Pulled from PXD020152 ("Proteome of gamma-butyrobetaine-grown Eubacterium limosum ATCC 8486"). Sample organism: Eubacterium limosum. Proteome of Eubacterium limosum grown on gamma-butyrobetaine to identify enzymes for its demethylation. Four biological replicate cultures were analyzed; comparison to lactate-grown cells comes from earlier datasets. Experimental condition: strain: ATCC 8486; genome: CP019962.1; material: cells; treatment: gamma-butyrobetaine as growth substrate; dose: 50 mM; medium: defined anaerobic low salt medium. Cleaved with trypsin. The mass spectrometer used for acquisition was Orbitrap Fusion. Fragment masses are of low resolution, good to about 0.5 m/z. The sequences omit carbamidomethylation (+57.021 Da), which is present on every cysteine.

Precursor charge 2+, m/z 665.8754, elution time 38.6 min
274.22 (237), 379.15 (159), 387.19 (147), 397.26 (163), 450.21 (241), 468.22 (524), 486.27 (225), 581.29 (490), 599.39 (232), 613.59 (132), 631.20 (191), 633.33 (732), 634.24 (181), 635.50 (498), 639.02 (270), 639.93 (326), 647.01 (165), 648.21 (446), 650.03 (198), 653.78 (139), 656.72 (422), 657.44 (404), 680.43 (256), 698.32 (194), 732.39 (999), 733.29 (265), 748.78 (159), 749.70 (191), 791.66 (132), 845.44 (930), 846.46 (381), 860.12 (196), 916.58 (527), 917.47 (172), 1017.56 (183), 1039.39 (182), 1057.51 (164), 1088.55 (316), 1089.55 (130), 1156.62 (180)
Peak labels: y2 274.22, y3 or a4 387.19, b4-18 397.26, b5-18 468.22, b5 486.27, b6-18 581.29, b6 599.39, y5 633.33, y5 iso1 634.24, precursor-18^2 656.72, b7-18 680.43, b7 698.32, y6 732.39, y6 iso1 733.29, y7 845.44, y7 iso1 846.46, y8 916.58, y8 iso1 917.47, y9 1017.56, b10 1057.51, y10 1088.55, y10 iso1 1089.55, b11 1156.62
What it could be:
* EIATAIVDMIVR, very strong, 99%
Calculated mass: 1329.7326 Da | Precursor mass error: +2.7 ppm | Matched intensity: 67% | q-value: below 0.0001 | Source protein: Methylthioribose-1-phosphate isomerase (mtnA, A0ABT5UPQ8) | Residues: 33-44 | Species: Eubacterium limosum